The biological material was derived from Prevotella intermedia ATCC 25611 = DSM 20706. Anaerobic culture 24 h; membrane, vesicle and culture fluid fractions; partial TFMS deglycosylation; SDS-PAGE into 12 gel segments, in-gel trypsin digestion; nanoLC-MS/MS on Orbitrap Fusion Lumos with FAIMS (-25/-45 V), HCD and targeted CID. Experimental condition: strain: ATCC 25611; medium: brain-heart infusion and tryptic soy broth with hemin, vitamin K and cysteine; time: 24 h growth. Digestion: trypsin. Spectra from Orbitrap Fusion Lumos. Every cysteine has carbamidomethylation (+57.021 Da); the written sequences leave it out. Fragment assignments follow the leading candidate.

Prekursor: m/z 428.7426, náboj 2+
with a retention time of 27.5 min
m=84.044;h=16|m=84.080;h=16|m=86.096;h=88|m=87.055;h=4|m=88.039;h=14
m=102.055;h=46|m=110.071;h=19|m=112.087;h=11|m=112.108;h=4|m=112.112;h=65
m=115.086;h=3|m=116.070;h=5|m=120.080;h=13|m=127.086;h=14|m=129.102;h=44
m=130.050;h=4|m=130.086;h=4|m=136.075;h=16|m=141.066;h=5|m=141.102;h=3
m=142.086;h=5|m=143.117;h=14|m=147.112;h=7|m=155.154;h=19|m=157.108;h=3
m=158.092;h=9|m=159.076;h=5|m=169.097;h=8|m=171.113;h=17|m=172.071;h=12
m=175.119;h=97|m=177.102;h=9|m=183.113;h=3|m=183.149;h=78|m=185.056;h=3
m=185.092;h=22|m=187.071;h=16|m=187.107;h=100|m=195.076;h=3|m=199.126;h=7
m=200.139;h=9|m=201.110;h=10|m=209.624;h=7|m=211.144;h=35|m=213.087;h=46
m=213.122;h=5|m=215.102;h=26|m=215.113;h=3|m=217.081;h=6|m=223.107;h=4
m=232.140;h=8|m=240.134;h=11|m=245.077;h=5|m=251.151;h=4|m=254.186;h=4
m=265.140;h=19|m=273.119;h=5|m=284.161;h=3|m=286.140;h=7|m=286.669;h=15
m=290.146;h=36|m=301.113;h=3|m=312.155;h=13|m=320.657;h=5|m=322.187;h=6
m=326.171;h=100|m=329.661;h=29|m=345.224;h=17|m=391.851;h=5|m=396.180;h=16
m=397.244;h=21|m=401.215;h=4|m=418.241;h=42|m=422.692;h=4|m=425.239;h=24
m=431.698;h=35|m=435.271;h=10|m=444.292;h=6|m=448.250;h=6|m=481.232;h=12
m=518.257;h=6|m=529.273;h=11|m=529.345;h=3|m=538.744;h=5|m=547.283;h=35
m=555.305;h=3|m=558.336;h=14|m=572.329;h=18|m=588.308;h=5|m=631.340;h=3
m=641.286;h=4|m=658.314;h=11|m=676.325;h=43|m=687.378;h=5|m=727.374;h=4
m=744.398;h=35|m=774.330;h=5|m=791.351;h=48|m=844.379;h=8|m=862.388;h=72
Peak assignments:
y1 +R: 175.12
y2 +F: 322.19
y3 +I: 435.27
y4 +H: 572.33
y4^2: 286.67
b2 +NG: 172.07
y1-18: 157.11
y1-17: 158.09
y3-17: 418.24
y4-17: 555.31
a1: 87.06
Imm-L/I: 86.10
Imm-H: 110.07
Imm-R-17: 112.09
Imm-F: 120.08
Peptide: NGIHIFR [0.95]
Mods: none
Molecular formula: C39H61N13O9
Precursor mass error: -1.0 ppm
Backbone bonds with an ion: 5 of 6
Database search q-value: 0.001
Precursor neutral mass: 855.471 Da